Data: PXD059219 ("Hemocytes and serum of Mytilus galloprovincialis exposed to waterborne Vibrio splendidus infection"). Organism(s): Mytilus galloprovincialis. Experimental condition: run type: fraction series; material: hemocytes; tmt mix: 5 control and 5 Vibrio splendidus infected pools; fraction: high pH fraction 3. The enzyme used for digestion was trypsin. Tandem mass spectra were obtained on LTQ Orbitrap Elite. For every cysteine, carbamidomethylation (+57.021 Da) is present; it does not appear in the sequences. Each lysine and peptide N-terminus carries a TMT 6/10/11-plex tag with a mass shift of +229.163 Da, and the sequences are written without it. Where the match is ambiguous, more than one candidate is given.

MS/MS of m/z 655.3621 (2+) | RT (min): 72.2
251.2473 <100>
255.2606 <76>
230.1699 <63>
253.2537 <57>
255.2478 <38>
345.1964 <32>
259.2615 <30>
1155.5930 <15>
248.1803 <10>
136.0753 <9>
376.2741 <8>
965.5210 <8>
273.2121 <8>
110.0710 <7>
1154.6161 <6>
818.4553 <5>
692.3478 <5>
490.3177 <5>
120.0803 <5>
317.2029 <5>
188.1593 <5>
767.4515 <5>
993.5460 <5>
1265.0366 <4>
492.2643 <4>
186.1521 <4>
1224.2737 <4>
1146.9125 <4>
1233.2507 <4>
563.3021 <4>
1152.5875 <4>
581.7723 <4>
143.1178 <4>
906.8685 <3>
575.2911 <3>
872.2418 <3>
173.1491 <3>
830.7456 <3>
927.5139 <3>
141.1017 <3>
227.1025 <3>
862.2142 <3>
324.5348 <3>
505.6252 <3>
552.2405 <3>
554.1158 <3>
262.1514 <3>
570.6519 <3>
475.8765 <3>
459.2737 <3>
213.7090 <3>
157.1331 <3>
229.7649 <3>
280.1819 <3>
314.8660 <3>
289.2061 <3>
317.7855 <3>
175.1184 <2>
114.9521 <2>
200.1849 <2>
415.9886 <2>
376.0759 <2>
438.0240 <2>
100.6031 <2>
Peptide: DFAEQNK
ID confidence: strong, 90%
Alternatives: none
PTMs: only the fixed ones
Molecular formula: C52[13C]8H94N12[15N]2O18
Calculated mass: 1308.7080 Da
Error: +1.3 ppm
Share of listed intensity explained: 23%
Protein match: Uncharacterized protein (MGAL_10B032349, A0A8B6FAJ5)
Protein positions: 205-211
Species: Mytilus galloprovincialis
Stretches of unproven order: none
What each peak is:
- 230.1699: tag ion
- 345.1964: b1
- 376.2741: y1
- 965.5210: y6
- 818.4553: y5
- 692.3478: b4
- 490.3177: y2
- 120.0803: immonium F
- 317.2029: a1
- 492.2643: b2
- 563.3021: b3